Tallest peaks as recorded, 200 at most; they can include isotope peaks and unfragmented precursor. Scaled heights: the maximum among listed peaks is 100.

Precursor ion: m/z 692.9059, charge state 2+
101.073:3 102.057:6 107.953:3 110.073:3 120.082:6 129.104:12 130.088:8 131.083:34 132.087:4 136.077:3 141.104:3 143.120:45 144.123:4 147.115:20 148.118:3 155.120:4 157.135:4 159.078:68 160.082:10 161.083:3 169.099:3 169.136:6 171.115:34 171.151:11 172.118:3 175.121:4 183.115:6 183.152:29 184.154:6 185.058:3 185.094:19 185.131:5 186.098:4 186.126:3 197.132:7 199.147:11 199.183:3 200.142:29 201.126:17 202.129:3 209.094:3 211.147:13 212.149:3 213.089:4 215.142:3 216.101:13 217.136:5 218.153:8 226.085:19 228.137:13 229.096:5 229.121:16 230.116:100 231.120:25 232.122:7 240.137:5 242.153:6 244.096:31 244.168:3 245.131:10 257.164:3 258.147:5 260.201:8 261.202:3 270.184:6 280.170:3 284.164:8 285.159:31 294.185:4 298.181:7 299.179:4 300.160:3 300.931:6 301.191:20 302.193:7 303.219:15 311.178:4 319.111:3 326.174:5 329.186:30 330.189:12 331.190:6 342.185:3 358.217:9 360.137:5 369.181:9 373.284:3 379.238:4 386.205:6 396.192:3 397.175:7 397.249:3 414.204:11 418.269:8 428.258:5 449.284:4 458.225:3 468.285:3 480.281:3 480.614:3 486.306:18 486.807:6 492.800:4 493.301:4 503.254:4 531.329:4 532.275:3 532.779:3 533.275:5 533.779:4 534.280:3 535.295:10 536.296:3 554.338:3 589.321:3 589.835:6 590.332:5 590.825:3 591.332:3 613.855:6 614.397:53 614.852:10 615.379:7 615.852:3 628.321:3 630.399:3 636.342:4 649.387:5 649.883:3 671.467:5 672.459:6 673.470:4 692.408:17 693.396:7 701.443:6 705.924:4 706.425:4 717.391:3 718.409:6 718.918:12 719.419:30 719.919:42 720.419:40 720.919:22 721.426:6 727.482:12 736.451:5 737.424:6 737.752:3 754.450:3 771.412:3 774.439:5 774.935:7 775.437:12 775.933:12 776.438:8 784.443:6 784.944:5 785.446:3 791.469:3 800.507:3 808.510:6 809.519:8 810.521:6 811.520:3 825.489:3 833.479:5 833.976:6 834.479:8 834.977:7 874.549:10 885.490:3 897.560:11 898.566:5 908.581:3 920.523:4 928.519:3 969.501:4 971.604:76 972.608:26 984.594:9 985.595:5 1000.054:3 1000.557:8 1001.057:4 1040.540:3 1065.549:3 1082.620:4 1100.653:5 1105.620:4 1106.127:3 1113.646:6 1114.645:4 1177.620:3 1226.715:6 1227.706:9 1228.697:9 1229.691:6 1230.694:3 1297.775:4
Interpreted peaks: y1 at 147.12, y2 at 218.15, y4 at 418.27, y6 at 614.40, y7 at 727.48, y8 at 874.55, y9 at 971.60, y9 2+ at 486.31, y10 at 1100.65, b2 at 171.12, b3 at 285.16, b4 at 414.20, b7 at 771.41, y1-H2O at 129.10, y1-NH3 at 130.09, y2-H2O at 200.14, y2-NH3 at 201.13, b4-H2O at 396.19, b4-NH3 at 397.18, a2 at 143.12, a3 at 257.16, internal PVS at 284.16, internal PFL at 358.22, internal LPVS at 397.25, internal PVSIA at 468.29, internal PFLPV at 554.34, immonium E at 102.06, immonium F at 120.08, a2 iso1 at 144.12, y1 iso1 at 148.12, b2 iso1 at 172.12, y2-NH3 iso1 at 202.13, y9 2+ iso1 at 486.81, y9 iso1 at 972.61
Ranked matches:
1. GLNEPFLPVSIAK (prob. 0.99)
Molecular formula: C65H105N15O18; Theoretical neutral mass: 1383.7762 Da; Intensity explained: 27%; Observed mass: 1383.797 Da; Order not fixed by the main ion series: G1-L2, P8-V9, S10-I11

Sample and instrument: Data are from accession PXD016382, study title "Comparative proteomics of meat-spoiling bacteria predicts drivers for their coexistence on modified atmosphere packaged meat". Recorded for this sample: material: bacterial cells; medium: meat simulation medium; time: exponential growth phase. Enzyme: trypsin. Which instrument and fragmentation? Q Exactive HF-X and HCD.